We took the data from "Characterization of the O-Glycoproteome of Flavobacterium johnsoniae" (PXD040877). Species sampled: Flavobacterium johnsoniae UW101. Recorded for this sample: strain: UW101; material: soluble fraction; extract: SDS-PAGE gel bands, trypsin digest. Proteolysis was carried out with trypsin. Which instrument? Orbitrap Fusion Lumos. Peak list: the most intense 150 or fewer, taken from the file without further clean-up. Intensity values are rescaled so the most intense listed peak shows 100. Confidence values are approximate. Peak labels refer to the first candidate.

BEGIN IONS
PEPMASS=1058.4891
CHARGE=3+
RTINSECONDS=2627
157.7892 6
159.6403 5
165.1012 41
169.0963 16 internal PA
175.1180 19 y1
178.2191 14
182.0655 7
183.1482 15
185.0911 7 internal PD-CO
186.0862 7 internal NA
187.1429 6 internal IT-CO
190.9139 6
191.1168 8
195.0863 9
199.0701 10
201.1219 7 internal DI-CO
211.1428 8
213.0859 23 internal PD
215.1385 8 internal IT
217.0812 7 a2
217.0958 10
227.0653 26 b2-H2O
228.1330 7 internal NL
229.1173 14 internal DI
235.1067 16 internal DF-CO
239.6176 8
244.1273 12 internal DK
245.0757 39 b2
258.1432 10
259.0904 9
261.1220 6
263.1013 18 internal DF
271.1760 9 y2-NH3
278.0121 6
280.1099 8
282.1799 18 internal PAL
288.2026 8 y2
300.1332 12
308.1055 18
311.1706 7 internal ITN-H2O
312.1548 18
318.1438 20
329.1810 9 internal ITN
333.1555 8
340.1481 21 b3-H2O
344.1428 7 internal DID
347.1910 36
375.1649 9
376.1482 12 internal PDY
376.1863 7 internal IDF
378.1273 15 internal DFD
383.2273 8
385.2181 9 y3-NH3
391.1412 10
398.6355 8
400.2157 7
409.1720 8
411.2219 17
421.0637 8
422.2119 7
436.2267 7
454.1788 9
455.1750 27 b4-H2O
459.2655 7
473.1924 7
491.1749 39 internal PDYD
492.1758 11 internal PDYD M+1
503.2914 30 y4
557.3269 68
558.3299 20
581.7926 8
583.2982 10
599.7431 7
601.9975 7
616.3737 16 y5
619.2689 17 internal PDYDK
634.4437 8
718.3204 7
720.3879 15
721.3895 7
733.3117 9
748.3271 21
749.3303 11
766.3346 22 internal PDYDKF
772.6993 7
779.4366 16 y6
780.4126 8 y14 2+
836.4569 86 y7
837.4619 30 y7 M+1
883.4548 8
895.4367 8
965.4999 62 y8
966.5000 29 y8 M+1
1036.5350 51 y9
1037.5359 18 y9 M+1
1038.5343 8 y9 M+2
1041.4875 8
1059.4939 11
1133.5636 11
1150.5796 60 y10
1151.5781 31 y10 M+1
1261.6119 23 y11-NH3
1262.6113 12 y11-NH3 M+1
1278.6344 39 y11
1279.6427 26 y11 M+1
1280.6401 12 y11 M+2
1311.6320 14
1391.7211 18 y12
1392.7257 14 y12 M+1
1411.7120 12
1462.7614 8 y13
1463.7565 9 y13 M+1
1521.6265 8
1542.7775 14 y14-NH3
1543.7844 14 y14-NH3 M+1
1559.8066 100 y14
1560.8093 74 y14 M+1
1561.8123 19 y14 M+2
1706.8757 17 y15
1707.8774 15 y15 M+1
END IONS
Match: EDIDFDNPDYDKFPALQNAEGYITNLR
Estimated confidence: confident
Molecular formula: C141H205N35O49 | Precursor mass error: -5.4 ppm | Share of listed intensity explained: 66% | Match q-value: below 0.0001